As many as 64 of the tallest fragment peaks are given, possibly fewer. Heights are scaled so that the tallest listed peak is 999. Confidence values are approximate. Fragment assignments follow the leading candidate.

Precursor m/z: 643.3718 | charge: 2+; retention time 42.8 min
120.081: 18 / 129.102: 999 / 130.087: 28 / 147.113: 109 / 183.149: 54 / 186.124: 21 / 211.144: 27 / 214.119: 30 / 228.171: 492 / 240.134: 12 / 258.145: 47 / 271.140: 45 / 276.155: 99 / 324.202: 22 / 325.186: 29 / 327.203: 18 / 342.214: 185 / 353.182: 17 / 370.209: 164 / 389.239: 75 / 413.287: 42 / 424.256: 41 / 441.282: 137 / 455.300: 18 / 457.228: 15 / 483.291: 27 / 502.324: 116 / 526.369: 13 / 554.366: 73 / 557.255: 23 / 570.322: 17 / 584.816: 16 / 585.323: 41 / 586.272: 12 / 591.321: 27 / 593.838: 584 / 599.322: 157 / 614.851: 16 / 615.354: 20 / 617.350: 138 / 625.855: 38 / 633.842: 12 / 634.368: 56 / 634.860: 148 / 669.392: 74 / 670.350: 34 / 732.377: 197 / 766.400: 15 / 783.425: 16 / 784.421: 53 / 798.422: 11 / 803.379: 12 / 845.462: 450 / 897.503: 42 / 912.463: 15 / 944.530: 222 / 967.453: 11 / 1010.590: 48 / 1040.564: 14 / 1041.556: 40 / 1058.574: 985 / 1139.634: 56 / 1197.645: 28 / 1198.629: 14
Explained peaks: 147.113 y1 | 276.155 y2 | 389.239 y3 | 502.324 y4 | 617.350 y5 | 732.377 y6 | 845.462 y7 | 944.530 y8 | 1058.574 y9 | 593.838 y10++ | 228.171 b2 | 342.214 b3 | 441.282 b4 | 554.366 b5 | 669.392 b6 | 784.421 b7 | 897.503 b8 | 1010.590 b9 | 1139.634 b10 | 570.322 b10++ | 129.102 y1-H2O | 130.087 y1-NH3 | 258.145 y2-H2O | 1040.564 y9-H2O | 585.323 y10-NH3++ | 211.144 b2-NH3 | 324.202 b3-H2O | 325.186 b3-NH3 | 424.256 b4-NH3 | 413.287 a4 | 526.369 a5 | 634.368 prec-H2O++ | 634.860 prec-NH3++ | 186.124 NV-CO internal | 214.119 NV internal | 327.203 NVL internal | 455.300 KNVL internal | 457.228 LDDI internal
Putative peptide: VKNVLDDILEK - confident
Modifications: none; Intensity explained: 87%; Cleavages seen: 10 of 10; Measured neutral mass: 1284.729 Da; Order not shown by the fragments: none

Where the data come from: Conditions of this sample: run type: standard. Fragmented using HCD. Source: synthetic peptides.